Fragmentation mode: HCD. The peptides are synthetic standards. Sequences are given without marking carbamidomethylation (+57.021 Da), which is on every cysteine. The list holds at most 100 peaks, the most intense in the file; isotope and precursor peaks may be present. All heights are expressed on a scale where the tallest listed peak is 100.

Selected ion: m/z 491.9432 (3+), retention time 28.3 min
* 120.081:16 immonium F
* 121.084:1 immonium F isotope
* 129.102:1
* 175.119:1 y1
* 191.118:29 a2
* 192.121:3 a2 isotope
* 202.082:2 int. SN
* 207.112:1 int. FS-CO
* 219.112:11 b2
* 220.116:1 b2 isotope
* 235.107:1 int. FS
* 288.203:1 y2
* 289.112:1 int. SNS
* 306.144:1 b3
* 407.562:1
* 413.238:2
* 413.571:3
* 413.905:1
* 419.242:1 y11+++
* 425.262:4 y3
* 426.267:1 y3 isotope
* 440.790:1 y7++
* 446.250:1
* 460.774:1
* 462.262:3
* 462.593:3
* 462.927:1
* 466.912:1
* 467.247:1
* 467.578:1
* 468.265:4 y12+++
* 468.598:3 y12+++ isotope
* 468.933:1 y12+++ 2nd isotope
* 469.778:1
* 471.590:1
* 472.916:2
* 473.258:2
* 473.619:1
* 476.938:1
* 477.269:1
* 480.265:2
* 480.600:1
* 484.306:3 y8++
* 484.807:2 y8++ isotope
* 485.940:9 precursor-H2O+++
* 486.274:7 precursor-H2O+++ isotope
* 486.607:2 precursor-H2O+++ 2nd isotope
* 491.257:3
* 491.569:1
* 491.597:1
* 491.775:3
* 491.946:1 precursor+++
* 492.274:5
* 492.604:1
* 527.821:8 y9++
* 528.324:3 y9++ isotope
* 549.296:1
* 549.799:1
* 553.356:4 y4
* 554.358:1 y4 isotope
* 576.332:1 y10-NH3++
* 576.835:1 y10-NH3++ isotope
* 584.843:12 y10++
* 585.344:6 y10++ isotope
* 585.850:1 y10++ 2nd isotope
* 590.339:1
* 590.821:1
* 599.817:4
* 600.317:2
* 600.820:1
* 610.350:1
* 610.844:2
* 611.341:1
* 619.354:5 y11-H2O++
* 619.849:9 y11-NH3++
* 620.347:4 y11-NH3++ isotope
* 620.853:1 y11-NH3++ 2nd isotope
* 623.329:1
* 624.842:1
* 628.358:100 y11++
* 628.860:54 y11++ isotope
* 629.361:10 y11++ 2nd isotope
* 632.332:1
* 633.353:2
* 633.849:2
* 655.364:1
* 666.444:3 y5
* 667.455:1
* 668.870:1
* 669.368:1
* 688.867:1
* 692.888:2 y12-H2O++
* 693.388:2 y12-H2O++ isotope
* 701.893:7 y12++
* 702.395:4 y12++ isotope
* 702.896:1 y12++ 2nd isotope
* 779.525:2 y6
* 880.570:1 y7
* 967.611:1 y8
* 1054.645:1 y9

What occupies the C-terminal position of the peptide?
It is arginine (R).

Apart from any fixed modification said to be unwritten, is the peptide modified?
No, nothing to report.

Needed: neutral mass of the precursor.
1472.808 Da, from (m/z − 1.00728) × 3.

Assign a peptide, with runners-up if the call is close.
  AFSNSSTLIKHLR: 99%